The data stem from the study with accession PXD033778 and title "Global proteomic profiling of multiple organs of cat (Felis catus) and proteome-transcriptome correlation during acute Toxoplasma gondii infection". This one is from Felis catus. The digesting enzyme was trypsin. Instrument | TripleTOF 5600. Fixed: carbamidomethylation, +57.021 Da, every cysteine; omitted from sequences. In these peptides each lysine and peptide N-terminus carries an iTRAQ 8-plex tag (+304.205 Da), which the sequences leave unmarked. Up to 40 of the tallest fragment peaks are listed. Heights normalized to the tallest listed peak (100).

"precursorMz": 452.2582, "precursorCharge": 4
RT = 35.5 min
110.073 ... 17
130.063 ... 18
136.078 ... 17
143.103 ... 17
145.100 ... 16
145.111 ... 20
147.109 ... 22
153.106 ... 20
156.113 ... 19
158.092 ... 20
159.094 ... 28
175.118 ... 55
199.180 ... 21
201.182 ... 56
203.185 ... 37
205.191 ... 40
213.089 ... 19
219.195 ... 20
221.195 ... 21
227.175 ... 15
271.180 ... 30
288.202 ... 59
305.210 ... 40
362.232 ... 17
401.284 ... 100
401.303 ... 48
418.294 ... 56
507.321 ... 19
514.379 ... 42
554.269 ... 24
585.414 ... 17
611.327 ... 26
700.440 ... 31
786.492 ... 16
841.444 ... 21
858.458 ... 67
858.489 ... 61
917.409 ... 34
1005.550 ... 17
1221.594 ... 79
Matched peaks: 175.118 [y1] | 288.202 [y2] | 401.284 [y3] | 514.379 [y4] | 585.414 [y5] | 700.440 [y6] | 362.232 [b1] | 858.489 [b5] | 1005.550 [b6] | 1221.594 [b8] | 158.092 [y1-NH3] | 271.180 [y2-NH3] | 841.444 [b5-NH3] | 199.180 [int(II-CO)] | 213.089 [int(PD)] | 227.175 [int(II)]
Best hit: GQRPDFTDAIILR [confident, 99%]
PTMs: only the fixed ones
Chemical formula: C73[13C]7H132N23[15N]O23
Calculated monoisotopic mass: 1805.0102 Da
Intensity explained: 46%
Bond coverage: 9 of 12
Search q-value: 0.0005
Source protein: OBG-type G domain-containing protein (DRG2, A0ABI8A7S1)
Taxon: Felis catus
Precursor neutral mass: 1805.004 Da
Residues the ladder does not order: Q2-D5